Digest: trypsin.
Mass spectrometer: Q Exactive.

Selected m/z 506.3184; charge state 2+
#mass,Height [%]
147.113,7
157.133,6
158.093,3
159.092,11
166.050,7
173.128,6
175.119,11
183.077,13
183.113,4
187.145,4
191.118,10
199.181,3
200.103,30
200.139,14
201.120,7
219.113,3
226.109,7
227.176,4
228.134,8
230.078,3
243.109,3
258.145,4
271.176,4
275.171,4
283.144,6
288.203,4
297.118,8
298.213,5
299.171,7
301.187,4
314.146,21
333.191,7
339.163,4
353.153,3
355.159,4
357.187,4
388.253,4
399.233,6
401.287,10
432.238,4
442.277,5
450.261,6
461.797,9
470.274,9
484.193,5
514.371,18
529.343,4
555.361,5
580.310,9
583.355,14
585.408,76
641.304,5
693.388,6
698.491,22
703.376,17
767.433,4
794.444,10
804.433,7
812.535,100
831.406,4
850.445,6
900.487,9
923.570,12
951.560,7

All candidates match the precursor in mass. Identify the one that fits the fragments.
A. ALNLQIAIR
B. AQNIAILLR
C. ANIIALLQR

Answer: B
b and y ions matched in the spectrum: 3 for A, 9 for B and 3 for C.

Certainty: 99%
Ions assigned: y1-NH3+ at 158.09, y1+ at 175.12, b2-NH3+ at 183.08, IL-CO internal at 199.18, b2+ at 200.10, NI-CO internal at 200.14, IL internal at 227.18, NI internal at 228.13, QN internal at 243.11, y2-NH3+ at 271.18, y2+ at 288.20, b3-NH3+ at 297.12, IAI internal at 298.21, NIA internal at 299.17, b3+ at 314.15, y3+ at 401.29, y4+ at 514.37, y5+ at 585.41, y6+ at 698.49, y7+ at 812.54, y8-NH3+ at 923.57
Probably mixed in: REAILPSVVYIQK [z=3] - y1+ at 147.11, y2+ at 275.17, b3+ at 357.19, y3+ at 388.25, b4+ at 470.27, b5+ at 583.36